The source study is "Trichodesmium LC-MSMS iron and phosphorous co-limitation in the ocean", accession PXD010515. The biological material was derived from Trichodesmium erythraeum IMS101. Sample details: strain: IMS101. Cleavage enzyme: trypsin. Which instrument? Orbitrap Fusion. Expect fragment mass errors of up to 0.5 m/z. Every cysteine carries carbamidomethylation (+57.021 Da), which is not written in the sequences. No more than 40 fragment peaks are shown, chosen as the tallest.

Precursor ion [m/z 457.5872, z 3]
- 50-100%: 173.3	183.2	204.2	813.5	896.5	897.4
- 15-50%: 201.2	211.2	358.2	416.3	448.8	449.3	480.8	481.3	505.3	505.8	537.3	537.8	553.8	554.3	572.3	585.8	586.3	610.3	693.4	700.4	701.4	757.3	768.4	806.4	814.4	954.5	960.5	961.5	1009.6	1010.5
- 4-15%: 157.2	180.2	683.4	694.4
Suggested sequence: ISPIM[Oxidation]IQRPDGK, 99%
Molecular formula: C59H103N17O18S; Monoisotopic mass: 1369.7388 Da; Bond coverage: 8 of 11; Taxon: Trichodesmium erythraeum
Fragment assignments: 173.3 -> a2; 201.2 -> b2; 204.2 -> y2; 416.3 -> y4; 480.8 -> y8(2+); 537.3 -> y9(2+); 554.3 -> y5-18; 572.3 -> y5; 585.8 -> y10(2+); 683.4 -> y6-17; 700.4 -> y6; 701.4 -> y6 isotope; 813.5 -> y7; 814.4 -> y7 isotope; 960.5 -> y8; 961.5 -> y8 isotope